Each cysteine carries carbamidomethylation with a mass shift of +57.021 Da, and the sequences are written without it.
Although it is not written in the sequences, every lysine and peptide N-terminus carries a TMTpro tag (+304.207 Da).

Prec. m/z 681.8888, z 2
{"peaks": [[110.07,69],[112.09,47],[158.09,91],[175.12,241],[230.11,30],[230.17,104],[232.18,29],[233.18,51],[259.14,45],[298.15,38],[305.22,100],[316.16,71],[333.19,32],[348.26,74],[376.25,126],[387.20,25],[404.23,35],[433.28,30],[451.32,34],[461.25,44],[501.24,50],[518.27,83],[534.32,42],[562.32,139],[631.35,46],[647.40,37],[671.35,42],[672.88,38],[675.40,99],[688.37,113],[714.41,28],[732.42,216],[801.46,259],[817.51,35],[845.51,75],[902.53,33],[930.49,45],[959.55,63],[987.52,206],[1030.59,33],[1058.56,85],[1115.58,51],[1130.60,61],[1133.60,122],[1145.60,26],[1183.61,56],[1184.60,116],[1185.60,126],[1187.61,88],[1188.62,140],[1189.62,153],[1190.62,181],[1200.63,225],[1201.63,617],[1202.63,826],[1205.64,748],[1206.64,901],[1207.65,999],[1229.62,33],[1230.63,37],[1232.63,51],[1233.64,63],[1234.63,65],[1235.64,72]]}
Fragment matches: 175.12 is y1, 333.19 is y3, 404.23 is y4, 461.25 is y5, 518.27 is y6, 631.35 is y7, 688.37 is y8, 801.46 is y9, 930.49 is y10, 987.52 is y11, 376.25 is b1, 433.28 is b2, 562.32 is b3, 675.40 is b4, 732.42 is b5, 845.51 is b6, 902.53 is b7, 959.55 is b8, 1030.59 is b9, 158.09 is y1-NH3, 259.14 is y2-NH3, 316.16 is y3-NH3, 387.20 is y4-NH3, 501.24 is y6-NH3, 671.35 is y8-NH3, 714.41 is b5-H2O, 348.26 is a1, 534.32 is a3, 647.40 is a4, 817.51 is a6, 672.88 is prec-H2O^2, 230.11 is int(AGT), 112.09 is imm(R-NH3), 305.22 is intact tag
Possible sequences:
1. AGELGLGGAGTR, probability 99%
PTMs: only the fixed ones
Elemental formula: C51[13C]7H100N16[15N]2O19
From protein: Nuclear protein AMMECR1 (AMMECR1, Q9Y4X0)
Location: 41-52
Taxon: Homo sapiens
Order taken from the database: G10-T11

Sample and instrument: Material from Homo sapiens was analysed. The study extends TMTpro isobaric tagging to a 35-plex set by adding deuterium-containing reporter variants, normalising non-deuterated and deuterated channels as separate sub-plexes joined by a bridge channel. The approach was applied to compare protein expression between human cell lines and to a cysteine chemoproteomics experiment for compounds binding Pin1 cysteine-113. The peptides result from digestion with trypsin. The experiment used HCD for fragmentation.